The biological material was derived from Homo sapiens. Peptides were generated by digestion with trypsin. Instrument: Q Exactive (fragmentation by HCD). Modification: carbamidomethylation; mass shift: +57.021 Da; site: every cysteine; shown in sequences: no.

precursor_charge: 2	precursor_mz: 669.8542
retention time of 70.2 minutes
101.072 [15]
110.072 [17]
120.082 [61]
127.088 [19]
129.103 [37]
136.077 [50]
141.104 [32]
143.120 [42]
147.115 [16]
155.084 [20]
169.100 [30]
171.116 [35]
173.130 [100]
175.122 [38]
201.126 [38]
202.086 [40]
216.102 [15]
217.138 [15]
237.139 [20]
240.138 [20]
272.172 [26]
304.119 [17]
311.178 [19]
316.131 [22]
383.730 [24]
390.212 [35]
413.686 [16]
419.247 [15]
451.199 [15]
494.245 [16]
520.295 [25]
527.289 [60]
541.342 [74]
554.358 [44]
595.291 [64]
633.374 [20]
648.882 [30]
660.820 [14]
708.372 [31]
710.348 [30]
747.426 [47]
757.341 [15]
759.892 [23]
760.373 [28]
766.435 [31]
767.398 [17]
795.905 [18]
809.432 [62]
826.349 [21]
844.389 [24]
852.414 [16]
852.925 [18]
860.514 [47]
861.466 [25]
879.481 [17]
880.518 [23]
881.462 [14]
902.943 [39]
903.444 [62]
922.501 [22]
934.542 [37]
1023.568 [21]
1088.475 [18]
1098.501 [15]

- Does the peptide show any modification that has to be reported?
  Negative.

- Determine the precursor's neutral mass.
  The calculation (m/z − 1.00728) × 2 returns 1337.694 Da.

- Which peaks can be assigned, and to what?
  175.122 is y1 +R, 272.172 is y2 +P, 419.247 is y3 +F, 520.295 is y4 +T, 633.374 is y5 +L, 747.426 is y6 +N, 860.514 is y7 +L, 1023.568 is y8 +Y, 202.086 is b2 +SN, 316.131 is b3 +N, 903.444 is b8-NH3, 120.082 is immonium F, 136.077 is immonium Y

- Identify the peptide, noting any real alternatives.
  SNNYLNLTFPR (confident)

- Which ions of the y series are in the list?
  y1, y2, y3, y4, y5, y6, y7 and y8.

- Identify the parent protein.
  [F-actin]-monooxygenase MICAL2 (MICAL2, O94851), residues 650 to 660.